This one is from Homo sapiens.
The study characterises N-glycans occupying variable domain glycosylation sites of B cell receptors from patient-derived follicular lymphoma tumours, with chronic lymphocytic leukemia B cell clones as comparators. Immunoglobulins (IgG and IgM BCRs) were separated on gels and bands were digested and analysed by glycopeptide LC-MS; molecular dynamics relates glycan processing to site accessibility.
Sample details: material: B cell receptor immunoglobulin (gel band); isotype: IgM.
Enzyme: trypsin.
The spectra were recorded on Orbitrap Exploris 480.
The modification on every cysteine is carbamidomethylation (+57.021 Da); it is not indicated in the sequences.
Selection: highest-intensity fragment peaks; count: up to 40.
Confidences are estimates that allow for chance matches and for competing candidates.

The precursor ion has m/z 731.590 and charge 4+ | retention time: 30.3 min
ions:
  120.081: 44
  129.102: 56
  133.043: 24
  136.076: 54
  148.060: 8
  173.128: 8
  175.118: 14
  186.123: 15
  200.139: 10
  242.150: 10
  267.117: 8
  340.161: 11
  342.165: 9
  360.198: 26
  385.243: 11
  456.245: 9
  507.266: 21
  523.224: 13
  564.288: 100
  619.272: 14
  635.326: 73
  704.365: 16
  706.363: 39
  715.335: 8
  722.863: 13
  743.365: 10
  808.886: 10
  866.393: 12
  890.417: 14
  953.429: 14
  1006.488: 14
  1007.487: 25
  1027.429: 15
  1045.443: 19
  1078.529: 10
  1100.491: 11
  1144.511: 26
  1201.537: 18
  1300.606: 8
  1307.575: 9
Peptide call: AKEEQQDDTVYMGKVTFSCAAGFGQR
Estimated probability: 0.99
Modifications: only the fixed ones | Chemical formula: C124H191N35O43S2 | Backbone bonds with an ion: 16 of 25 | Order not fixed by the main ion series: A1-K2, E3-T9, G13-K14, G24-Q25
Fragment assignments: 120.081 is imm(F); 133.043 is imm(C(cam)); 136.076 is imm(Y); 175.118 is y1; 186.123 is int(GK); 200.139 is b2; 360.198 is y3; 507.266 is y4; 523.224 is b9^2; 564.288 is y5; 635.326 is y6; 706.363 is y7; 743.365 is y14^2; 808.886 is y15^2; 866.393 is y8; 890.417 is y16^2; 953.429 is y9; 1027.429 is b9-H2O; 1045.443 is b9; 1100.491 is y10; 1144.511 is b10; 1201.537 is y11; 1300.606 is y12; 1307.575 is b11